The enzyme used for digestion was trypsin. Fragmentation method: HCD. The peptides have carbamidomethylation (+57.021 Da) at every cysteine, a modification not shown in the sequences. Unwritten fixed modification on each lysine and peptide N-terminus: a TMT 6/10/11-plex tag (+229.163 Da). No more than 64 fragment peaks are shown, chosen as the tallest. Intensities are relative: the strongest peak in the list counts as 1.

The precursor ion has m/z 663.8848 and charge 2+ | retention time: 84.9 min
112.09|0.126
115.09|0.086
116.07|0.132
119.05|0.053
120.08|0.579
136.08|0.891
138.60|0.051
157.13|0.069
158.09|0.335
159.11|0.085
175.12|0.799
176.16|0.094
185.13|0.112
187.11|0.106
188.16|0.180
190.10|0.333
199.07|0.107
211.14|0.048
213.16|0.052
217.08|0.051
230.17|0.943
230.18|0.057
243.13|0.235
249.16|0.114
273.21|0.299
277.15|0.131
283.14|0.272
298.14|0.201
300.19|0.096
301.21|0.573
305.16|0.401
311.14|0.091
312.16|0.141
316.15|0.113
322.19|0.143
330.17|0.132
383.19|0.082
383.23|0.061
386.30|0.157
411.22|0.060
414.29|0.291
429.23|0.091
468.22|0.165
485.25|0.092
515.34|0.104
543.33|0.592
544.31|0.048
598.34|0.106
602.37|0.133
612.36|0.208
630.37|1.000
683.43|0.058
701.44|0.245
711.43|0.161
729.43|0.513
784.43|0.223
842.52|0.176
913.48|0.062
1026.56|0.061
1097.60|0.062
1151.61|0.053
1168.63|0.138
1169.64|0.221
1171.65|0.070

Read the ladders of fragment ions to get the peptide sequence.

The precursor appears at m/z 663.8848 with charge 2+; its neutral mass is 1325.755 Da.

y ladder (C-terminus first), start = water + proton (19.018):
y1 175.12: +156.10 = R
y2 322.19: +147.07 = F
y3 485.25: +163.06 = Y
y4 598.34: +113.09 = L/I
y? 784.43: +186.09 = perhaps W, or S + V (order unknown)
y? 913.48: +129.05 = E
y? 1026.56: +113.08 = L/I
Delta (MH+ - last y): 300.20 = A with the terminal +229.16

Beginning at a proton (1.007), read the b ions from the N-terminus:
b1 301.21: +300.20 = A with the terminal +229.16
b2 414.29: +113.08 = L/I
b3 543.33: +129.04 = E
b4 630.37: +87.04 = S
b5 729.43: +99.06 = V
b6 842.52: +113.09 = L/I
(MH+ - H2O) less the final b ion: 466.23 = a gap of unknown composition

The peptide that matches is AIESVLYFR, with a calculated mass of 1325.755 Da. The ladders do not distinguish L from I.

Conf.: 99%
Marked peaks: 112.09 -> imm(R-NH3), 120.08 -> imm(F), 136.08 -> imm(Y), 158.09 -> y1-NH3+, 159.11 -> internal SV-CO, 175.12 -> y1+, 187.11 -> internal SV, 199.07 -> internal ES-H2O, 213.16 -> internal VL, 217.08 -> internal ES, 230.17 -> tag ion, 243.13 -> internal IE, 249.16 -> internal LY-CO, 273.21 -> a1+, 277.15 -> internal LY, 283.14 -> internal YF-CO, 298.14 -> internal ESV-H2O, 300.19 -> internal SVL, 301.21 -> b1+, 305.16 -> y2-NH3+, 311.14 -> internal YF, 312.16 -> internal IES-H2O, 316.15 -> internal ESV, 322.19 -> y2+, 330.17 -> internal IES, 386.30 -> a2+, 414.29 -> b2+, 429.23 -> internal IESV, 468.22 -> y3-NH3+, 485.25 -> y3+, 515.34 -> a3+, 543.33 -> b3+, 598.34 -> y4+, 602.37 -> a4+, 612.36 -> b4-H2O+, 630.37 -> b4+, 701.44 -> a5+, 711.43 -> b5-H2O+, 729.43 -> b5+, 784.43 -> y6+, 842.52 -> b6+, 913.48 -> y7+, 1026.56 -> y8+